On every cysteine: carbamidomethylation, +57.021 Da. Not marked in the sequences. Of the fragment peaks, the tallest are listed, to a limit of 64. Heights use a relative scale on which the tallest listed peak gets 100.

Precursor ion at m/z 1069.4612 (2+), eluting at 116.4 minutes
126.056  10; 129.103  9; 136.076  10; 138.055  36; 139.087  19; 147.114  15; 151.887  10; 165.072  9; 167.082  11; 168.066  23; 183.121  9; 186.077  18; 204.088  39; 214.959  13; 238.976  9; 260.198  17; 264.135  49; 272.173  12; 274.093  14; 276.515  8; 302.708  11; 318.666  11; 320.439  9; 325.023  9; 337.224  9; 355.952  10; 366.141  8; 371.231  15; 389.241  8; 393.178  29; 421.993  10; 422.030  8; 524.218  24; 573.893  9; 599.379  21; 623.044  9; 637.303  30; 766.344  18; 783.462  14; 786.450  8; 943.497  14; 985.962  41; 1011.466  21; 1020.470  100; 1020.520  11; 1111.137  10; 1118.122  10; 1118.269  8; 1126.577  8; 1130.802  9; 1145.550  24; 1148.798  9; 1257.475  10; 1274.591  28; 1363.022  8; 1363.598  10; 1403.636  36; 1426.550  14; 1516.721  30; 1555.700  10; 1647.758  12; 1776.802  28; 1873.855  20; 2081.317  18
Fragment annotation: 147.11 y1 +K, 260.20 y2 +L, 389.24 y3 +E, 599.38 y5 +PL, 783.46 y7 +PS, 943.50 y8 +C, 1145.55 y10 +SD, 1274.59 y11 +E, 1403.64 y12 +E, 1516.72 y13 +L, 1647.76 y14 +M, 1776.80 y15 +E, 1873.86 y16 +P, 985.96 y17²⁺ +P, 129.10 y1-H2O, 371.23 y3-H2O, 167.08 b2-H3PO4, 264.14 b3-H3PO4, 393.18 b4-H3PO4, 524.22 b5-H3PO4, 637.30 b6-H3PO4, 766.34 b7-H3PO4, 1257.48 b11-H3PO4, 1020.47 prec-H3PO4²⁺
Best hit: S[Phospho]PPEMLEESDCPSPLELK [near certain, 99%]
Mods: phosphorylation on S1
Formula: C87H141N20O36PS2
Theoretical neutral mass: 2136.8996 Da
Precursor error: +3.8 ppm
Intensity explained: 55%
Bond coverage: 14 of 17
Protein: Dual specificity calcium/calmodulin-dependent 3',5'-cyclic nucleotide phosphodiesterase 1B (PDE1B, Q01064)
Taxon: Homo sapiens

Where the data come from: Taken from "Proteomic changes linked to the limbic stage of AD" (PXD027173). Sample organism: Homo sapiens. Sample details: material: brain tissue, perirhinal cortex; clinical group: Alzheimer's disease (Braak stage III-IV); extract: Fe(III)-IMAC phosphopeptide enrichment. The proteins were cleaved with trypsin. The instrument was Q Exactive HF, and the fragmentation method was HCD.